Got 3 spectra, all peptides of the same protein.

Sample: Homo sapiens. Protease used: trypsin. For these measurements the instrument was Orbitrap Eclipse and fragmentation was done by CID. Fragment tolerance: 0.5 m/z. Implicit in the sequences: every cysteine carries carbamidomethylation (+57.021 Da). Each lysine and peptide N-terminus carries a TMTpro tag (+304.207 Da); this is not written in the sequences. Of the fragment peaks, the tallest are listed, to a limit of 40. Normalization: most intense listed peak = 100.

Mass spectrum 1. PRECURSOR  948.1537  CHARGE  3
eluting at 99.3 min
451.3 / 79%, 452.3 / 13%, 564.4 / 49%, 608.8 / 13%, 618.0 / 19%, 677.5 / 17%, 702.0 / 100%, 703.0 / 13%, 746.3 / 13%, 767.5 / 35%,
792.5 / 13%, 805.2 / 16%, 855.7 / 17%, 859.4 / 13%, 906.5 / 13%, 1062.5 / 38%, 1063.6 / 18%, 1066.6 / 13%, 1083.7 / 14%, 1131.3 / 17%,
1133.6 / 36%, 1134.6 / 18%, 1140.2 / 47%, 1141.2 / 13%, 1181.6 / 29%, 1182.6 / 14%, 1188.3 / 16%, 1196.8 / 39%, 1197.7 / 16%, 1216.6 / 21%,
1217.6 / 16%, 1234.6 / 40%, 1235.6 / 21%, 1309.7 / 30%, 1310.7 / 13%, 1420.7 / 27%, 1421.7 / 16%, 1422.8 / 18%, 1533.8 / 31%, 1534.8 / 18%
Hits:
- DIADDEVATWIQDCNDLLK | 99%
Explained peaks:
451.3,y(1)
452.3,y(1) isotope
564.4,y(2)
608.8,b(9)-H2O++
618.0,b(9)++
677.5,y(3)
702.0,b(10)-H2O++
767.5,b(11)++
792.5,y(4)
805.2,y(10)++
855.7,y(11)++
906.5,y(5)
1062.5,b(7) or y(15)++
1066.6,y(6)
1083.7,b(16)++
1131.3,b(17)-H2O++
1133.6,b(8)
1134.6,b(8) isotope
1140.2,b(17)++
1181.6,y(7)
1182.6,y(7) isotope
1196.8,b(18)++
1216.6,b(9)-H2O
1217.6,b(9)-H2O isotope
1234.6,b(9)
1235.6,b(9) isotope
1309.7,y(8)
1310.7,y(8) isotope
1420.7,b(10)
1421.7,b(10) isotope
1422.8,y(9)
1533.8,b(11)
1534.8,b(11) isotope

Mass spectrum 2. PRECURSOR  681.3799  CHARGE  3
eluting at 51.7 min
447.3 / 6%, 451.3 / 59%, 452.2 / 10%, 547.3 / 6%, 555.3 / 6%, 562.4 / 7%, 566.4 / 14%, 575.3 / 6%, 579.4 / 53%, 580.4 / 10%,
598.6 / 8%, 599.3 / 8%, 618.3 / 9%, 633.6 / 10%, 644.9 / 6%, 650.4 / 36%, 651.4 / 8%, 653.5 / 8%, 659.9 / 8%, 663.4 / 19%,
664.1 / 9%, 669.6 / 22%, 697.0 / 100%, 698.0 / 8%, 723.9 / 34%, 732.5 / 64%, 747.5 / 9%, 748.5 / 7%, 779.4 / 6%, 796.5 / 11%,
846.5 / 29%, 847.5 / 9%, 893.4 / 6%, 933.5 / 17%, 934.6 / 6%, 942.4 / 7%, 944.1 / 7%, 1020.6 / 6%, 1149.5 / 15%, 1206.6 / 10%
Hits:
- VLTEVSSENEAQK | 99%
Explained peaks:
447.3,y(5)++
451.3,y(1)
452.2,y(1) isotope
555.3,y(7)++
562.4,y(2)-NH3
566.4,b(8)-H2O++
575.3,b(8)++
579.4,y(2)
580.4,y(2) isotope
618.3,b(3)
650.4,y(3)
651.4,y(3) isotope
697.0,b(10)++
732.5,b(11)++
747.5,b(4)
779.4,y(4)
796.5,b(12)++
846.5,b(5)
847.5,b(5) isotope
893.4,y(5)
933.5,b(6)
934.6,b(6) isotope
1020.6,b(7)
1149.5,b(8)

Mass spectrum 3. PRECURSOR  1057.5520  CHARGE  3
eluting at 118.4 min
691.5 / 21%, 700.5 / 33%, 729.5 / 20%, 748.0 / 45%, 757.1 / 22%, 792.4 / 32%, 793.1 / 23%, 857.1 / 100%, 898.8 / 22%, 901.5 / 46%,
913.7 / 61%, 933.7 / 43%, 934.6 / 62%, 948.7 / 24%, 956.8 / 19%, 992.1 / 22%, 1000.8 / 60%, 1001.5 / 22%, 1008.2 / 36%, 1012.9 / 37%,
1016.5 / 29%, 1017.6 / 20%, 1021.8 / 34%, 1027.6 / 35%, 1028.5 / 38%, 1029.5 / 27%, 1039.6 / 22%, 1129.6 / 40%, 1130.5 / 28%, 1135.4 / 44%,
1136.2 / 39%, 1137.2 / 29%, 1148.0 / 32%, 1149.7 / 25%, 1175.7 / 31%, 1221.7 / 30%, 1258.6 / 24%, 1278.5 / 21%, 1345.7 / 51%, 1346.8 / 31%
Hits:
- ELISADLEHSLAELSELDGDIQEALR | 99%
Explained peaks:
700.5,b(10)++
729.5,y(6)
757.1,b(11)++
792.4,b(12)++
857.1,b(13)++
901.5,y(8)
913.7,b(14)++
933.7,b(6)
1016.5,y(9)
1017.6,y(9) isotope
1021.8,b(16)++
1129.6,y(10)
1130.5,y(10) isotope
1175.7,b(8)
1221.7,b(20)++
1258.6,y(11)
1278.5,b(21)++
1345.7,y(12)
1346.8,y(12) isotope

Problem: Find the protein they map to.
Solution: Nesprin-1 (SYNE1, Q8NF91).